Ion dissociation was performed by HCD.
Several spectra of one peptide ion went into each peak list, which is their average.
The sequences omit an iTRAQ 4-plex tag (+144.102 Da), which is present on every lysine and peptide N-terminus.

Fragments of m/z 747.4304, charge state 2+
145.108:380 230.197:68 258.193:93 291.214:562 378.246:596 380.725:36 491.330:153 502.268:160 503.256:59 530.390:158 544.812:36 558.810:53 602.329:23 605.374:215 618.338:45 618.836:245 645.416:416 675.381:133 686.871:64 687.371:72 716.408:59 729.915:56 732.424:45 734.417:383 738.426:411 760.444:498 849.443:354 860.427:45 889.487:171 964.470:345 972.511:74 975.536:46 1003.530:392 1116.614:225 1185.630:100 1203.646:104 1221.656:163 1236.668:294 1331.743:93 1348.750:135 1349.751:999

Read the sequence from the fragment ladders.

The precursor's neutral mass is 1492.846 Da, given m/z 747.4304 and charge 2+.

y ladder (C-terminus first), start = water + proton (19.018):
y1 291.214: +272.196 = K(+144.10)
y2 378.246: +87.032 = S
y3 491.330: +113.084 = L/I
y4 605.374: +114.044 = N
y5 734.417: +129.043 = E
y6 849.443: +115.026 = D
y7 964.470: +115.027 = D
y8 1236.668: +272.198 = K(+144.10)
Last y -> MH+ (whole peptide): 257.19 = L/I with the terminal +144.10

The b series is read from the N-terminus and starts from a proton (1.007):
b1 258.193: +257.186 = L/I with the terminal +144.10
b2 530.390: +272.197 = K(+144.10)
b3 645.416: +115.026 = D
b4 760.444: +115.028 = D
b5 889.487: +129.043 = E
b6 1003.530: +114.043 = N
b7 1116.614: +113.084 = L/I
b8 1203.646: +87.032 = S
Going from the last b ion to the whole peptide (MH+ minus water): 272.20 = K(+144.10)

matched_peptide = IKDDENLSK; calculated_mass = 1492.846 Da. The ladders do not distinguish L from I.

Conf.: very strong, 99%
What each peak is:
145.108 tag ion
230.197 a1
258.193 b1
291.214 y1
378.246 y2
380.725 b4++
491.330 y3
502.268 b6++
503.256 KDD internal
530.390 b2
558.810 b7++
602.329 b8++
605.374 y4
618.836 y8++
645.416 b3
716.408 y5-H2O
734.417 y5
738.426 precursor-H2O++
760.444 b4
849.443 y6
889.487 b5
964.470 y7
975.536 a6
1003.530 b6
1116.614 b7
1185.630 b8-H2O
1203.646 b8
1236.668 y8